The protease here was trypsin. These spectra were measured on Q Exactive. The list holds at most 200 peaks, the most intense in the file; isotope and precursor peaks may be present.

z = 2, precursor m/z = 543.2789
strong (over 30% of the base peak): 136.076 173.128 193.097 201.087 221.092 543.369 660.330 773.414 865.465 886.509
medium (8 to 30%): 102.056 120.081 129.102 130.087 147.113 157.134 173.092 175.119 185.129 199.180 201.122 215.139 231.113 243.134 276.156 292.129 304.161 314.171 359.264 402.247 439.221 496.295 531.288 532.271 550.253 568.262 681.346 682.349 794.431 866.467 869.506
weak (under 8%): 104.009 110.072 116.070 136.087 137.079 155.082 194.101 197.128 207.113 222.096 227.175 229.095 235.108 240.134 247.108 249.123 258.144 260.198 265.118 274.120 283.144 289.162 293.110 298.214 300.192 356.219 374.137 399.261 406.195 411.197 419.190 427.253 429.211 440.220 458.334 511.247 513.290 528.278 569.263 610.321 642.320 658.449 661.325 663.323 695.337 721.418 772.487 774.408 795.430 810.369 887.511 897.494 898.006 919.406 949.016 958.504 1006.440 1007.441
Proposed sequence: GYALIEYEK
Assignment confidence: secure
Modified residues: none
Cleavages seen: 7 of 8
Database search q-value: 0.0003
Precursor neutral mass: 1084.543 Da
Order not shown by the fragments: G1-Y2
Labelled peaks: 102.056 [imm(E)]; 129.102 [y(1)-H2O]; 130.087 [y(1)-NH3]; 136.076 [imm(Y)]; 137.079 [imm(Y) isotope]; 147.113 [y(1)]; 193.097 [a(2)]; 194.101 [a(2) isotope]; 221.092 [b(2)]; 222.096 [b(2) isotope]; 258.144 [y(2)-H2O]; 274.120 [b(3)-H2O]; 276.156 [y(2)]; 292.129 [b(3)]; 298.214 [int. ALI]; 356.219 [int. LIE]; 406.195 [int. IEY]; 427.253 [int. ALIE]; 439.221 [y(3)]; 440.220 [y(3) isotope]; 550.253 [y(4)-H2O]; 568.262 [y(4)]; 569.263 [y(4) isotope]; 681.346 [y(5)]; 682.349 [y(5) isotope]; 794.431 [y(6)]; 795.430 [y(6) isotope]; 865.465 [y(7)]; 866.467 [y(7) isotope]